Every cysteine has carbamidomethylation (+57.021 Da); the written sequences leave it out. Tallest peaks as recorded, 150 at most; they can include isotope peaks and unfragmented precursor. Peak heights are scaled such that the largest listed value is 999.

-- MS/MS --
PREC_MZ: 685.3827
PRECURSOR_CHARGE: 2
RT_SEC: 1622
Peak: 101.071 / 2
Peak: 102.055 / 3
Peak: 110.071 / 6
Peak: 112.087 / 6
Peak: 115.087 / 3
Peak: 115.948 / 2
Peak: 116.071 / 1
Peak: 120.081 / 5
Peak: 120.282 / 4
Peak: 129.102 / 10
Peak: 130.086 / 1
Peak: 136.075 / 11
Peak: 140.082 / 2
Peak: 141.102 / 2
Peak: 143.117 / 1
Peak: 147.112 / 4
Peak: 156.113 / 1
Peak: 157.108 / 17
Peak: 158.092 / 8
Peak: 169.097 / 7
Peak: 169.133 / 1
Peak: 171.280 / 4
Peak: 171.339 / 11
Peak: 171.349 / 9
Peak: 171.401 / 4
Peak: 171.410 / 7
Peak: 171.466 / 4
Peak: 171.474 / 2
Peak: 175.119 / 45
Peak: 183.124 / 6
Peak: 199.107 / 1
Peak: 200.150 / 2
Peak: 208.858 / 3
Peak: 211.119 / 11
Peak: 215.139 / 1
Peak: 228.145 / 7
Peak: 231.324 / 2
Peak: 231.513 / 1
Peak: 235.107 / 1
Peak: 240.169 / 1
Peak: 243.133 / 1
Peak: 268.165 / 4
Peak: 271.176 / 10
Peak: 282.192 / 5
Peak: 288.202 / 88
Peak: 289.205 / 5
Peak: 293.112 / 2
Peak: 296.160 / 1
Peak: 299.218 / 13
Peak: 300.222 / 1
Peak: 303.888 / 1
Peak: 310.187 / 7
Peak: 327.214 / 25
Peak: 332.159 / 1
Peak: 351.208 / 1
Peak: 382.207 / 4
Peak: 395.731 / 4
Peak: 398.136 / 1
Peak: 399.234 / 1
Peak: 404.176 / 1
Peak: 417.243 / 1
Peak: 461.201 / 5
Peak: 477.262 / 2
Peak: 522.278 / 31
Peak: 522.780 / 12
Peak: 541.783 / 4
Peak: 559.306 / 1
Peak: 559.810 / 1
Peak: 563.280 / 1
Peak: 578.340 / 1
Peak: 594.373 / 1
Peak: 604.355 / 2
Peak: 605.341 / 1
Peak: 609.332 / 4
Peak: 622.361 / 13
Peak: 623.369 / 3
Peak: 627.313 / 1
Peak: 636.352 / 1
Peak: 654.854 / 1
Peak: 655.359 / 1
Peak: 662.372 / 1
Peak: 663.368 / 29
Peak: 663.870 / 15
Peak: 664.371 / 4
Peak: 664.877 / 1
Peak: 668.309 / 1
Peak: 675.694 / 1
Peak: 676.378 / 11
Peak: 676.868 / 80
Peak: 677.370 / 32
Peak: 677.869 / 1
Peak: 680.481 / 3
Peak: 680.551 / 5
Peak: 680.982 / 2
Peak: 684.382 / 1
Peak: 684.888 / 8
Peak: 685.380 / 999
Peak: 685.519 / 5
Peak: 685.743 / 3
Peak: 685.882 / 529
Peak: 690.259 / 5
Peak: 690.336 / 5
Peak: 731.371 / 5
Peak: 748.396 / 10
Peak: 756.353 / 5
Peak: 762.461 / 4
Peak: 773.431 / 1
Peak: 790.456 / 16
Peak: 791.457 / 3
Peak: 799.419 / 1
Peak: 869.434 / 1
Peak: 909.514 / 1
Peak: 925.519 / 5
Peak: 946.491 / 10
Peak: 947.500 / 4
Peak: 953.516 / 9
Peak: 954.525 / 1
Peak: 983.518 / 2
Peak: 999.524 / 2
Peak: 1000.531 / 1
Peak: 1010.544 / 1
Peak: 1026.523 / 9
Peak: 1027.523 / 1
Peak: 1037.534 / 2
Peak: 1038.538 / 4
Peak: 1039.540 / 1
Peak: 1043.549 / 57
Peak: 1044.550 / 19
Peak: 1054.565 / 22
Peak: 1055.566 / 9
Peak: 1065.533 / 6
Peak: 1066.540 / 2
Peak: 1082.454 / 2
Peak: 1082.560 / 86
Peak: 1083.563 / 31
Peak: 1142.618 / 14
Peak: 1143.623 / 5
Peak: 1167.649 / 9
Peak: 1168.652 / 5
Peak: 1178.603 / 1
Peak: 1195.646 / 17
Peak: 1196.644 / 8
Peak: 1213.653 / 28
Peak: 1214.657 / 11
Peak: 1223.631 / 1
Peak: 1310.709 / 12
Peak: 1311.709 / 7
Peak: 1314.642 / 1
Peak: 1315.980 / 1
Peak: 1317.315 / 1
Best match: RAVPPTPAYELR (confidence 99%)
Modifications: none; Calculated monoisotopic mass: 1368.7514 Da; Backbone bonds with an ion: 9 of 11; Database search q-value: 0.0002; Protein: Malonyl-CoA decarboxylase, mitochondrial (MLYCD, O95822); Residues: 46-57; Measured neutral mass: 1368.751 Da; Stretches of unproven order: P5-T6, P7-A8
Fragment matches:
m/z 102.055: imm. E
m/z 112.087: imm. R-NH3
m/z 136.075: imm. Y
m/z 141.102: int PA-CO
m/z 157.108: y1-H2O
m/z 158.092: y1-NH3
m/z 169.097: int PA
m/z 175.119: y1
m/z 199.107: int PT
m/z 200.150: a2
m/z 211.119: b2-NH3
m/z 215.139: int EL-CO
m/z 228.145: b2
m/z 235.107: int AY
m/z 243.133: int EL
m/z 268.165: int AVP
m/z 271.176: y2-NH3
m/z 288.202: y2
m/z 289.205: y2 iso1
m/z 293.112: int YE
m/z 296.160: int PPT
m/z 299.218: a3
m/z 300.222: a3 iso1
m/z 310.187: b3-NH3
m/z 327.214: b3
m/z 332.159: int PAY
m/z 351.208: b7-H2O(2+)
m/z 395.731: b8(2+)
m/z 399.234: y3-H2O
m/z 417.243: y3
m/z 461.201: int PAYE
m/z 477.262: b9(2+)
m/z 522.278: y9(2+)
m/z 522.780: y9(2+) iso1
m/z 541.783: b10(2+)
m/z 563.280: y4-NH3
m/z 594.373: a6
m/z 604.355: b6-H2O
m/z 605.341: b6-NH3
m/z 622.361: b6
m/z 623.369: b6 iso1
m/z 627.313: int PPTPAY
m/z 676.378: prec-H2O(2+)
m/z 676.868: prec-NH3(2+)
m/z 677.370: prec-NH3(2+) iso1
m/z 677.869: prec-NH3(2+) iso2
m/z 685.380: prec(2+)
m/z 685.882: prec(2+) iso1
m/z 731.371: y6-NH3
m/z 748.396: y6
m/z 762.461: a8
m/z 773.431: b8-NH3
m/z 790.456: b8
m/z 791.457: b8 iso1
m/z 925.519: a9
m/z 946.491: y8
m/z 947.500: y8 iso1
m/z 953.516: b9
m/z 954.525: b9 iso1
m/z 1026.523: y9-NH3
m/z 1027.523: y9-NH3 iso1
m/z 1043.549: y9
m/z 1044.550: y9 iso1
m/z 1054.565: a10
m/z 1055.566: a10 iso1
m/z 1065.533: b10-NH3
m/z 1066.540: b10-NH3 iso1
m/z 1082.560: b10
m/z 1083.563: b10 iso1
m/z 1142.618: y10
m/z 1143.623: y10 iso1
m/z 1167.649: a11
m/z 1168.652: a11 iso1
m/z 1195.646: b11
m/z 1196.644: b11 iso1
m/z 1213.653: y11
m/z 1214.657: y11 iso1

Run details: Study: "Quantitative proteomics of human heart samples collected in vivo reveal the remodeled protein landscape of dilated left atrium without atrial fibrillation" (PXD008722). The sample is from Homo sapiens. Sample conditions: material: right atrium biopsy; clinical group: mitral valve regurgitation; fraction: 11. The digestion used trypsin. Instrument and fragmentation method: Q Exactive, HCD.